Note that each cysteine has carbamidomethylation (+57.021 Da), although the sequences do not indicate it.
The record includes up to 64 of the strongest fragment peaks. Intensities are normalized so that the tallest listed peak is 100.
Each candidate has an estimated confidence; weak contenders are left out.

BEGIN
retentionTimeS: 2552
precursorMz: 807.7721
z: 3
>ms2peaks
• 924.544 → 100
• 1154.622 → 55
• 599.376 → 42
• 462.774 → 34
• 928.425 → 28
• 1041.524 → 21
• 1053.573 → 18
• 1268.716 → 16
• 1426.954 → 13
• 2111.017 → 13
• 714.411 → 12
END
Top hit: EVLEAGVDDLLITEPLDPLELK [90%]
Modifications: none
Elemental formula: C109H181N23O38
Monoisotopic mass: 2420.2938 Da
Error: +0.3 ppm
Source protein: histidine kinase (MXAN_5715, Q1D0H0)
Species: Myxococcus xanthus
Order taken from the database: E1-D9, P15-L16, P18-K22
Peaks accounted for:
y5	599.376
y6	714.411
y8	924.544
y8 2+	462.774
y9	1053.573
y10	1154.622
b9	928.425
b10	1041.524

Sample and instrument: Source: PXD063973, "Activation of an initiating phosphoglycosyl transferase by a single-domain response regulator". Species: Myxococcus xanthus DK 1622. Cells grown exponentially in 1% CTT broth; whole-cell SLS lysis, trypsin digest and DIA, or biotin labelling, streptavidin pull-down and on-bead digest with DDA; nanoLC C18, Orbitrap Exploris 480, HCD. Experimental condition: strain: DK1622 background; material: cells. The peptides result from digestion with trypsin. MS instrument: Orbitrap Exploris 480 | fragmentation: HCD.